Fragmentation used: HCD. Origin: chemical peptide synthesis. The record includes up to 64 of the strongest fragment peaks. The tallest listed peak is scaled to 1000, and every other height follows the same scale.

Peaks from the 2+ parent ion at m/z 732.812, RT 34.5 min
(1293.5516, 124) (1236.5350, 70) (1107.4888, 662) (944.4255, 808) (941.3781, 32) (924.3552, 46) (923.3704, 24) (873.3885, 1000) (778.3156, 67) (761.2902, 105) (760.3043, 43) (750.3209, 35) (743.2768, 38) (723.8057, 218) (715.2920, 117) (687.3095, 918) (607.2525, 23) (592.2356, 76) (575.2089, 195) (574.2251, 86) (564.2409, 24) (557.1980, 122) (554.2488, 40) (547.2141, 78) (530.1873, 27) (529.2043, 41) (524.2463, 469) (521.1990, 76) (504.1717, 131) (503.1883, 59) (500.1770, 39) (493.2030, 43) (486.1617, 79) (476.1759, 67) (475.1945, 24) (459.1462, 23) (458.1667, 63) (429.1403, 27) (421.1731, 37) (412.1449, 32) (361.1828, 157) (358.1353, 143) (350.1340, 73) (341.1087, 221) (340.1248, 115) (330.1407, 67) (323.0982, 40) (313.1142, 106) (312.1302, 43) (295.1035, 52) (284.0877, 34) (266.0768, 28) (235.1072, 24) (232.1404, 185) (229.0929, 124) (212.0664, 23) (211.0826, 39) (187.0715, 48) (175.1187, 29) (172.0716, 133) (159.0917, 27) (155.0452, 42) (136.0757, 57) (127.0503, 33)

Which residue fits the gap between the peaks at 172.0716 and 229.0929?
They sit 57.0213 apart, and that matches glycine (G) (residue mass 57.0215).

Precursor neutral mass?
Subtract 1.00728 from the m/z and multiply the result by 2: 1463.609 Da.

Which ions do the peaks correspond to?
| m/z | ion |
|---|---|
| 175.1187 | y1 +R |
| 232.1404 | y2 +G |
| 361.1828 | y3 +E |
| 524.2463 | y4 +Y |
| 687.3095 | y5 +Y |
| 873.3885 | y6 +W |
| 944.4255 | y7 +A |
| 1107.4888 | y8 +Y |
| 554.2488 | y8++ |
| 1236.5350 | y9 +E |
| 1293.5516 | y10 +G |
| 172.0716 | b2 +GN |
| 229.0929 | b3 +G |
| 358.1353 | b4 +E |
| 521.1990 | b5 +Y |
| 592.2356 | b6 +A |
| 778.3156 | b7 +W |
| 941.3781 | b8 +Y |
| 155.0452 | b2-NH3 |
| 211.0826 | b3-H2O |
| 212.0664 | b3-NH3 |
| 340.1248 | b4-H2O |
| 341.1087 | b4-NH3 |
| 503.1883 | b5-H2O |
| 504.1717 | b5-NH3 |
| 574.2251 | b6-H2O |
| 575.2089 | b6-NH3 |
| 760.3043 | b7-H2O |
| 761.2902 | b7-NH3 |
| 923.3704 | b8-H2O |
| 924.3552 | b8-NH3 |
| 330.1407 | a4 |
| 493.2030 | a5 |
| 564.2409 | a6 |
| 750.3209 | a7 |
| 723.8057 | prec-H2O++ |
| 187.0715 | internal GE |
| 235.1072 | internal YA |
| 350.1340 | internal GEY |
| 421.1731 | internal GEYA |
| 136.0757 | Y immonium |
| 159.0917 | W immonium |

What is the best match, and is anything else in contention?
GNGEYAWYYEGR
Probability: 99%
Next best: nothing close

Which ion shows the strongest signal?
The peak at m/z 873.3885 is y6: the last 6 residues (WYYEGR), charge 1+.

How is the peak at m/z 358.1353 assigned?
The signal at m/z 358.1353 is annotated b4: the first 4 residues (GNGE), charge 1+.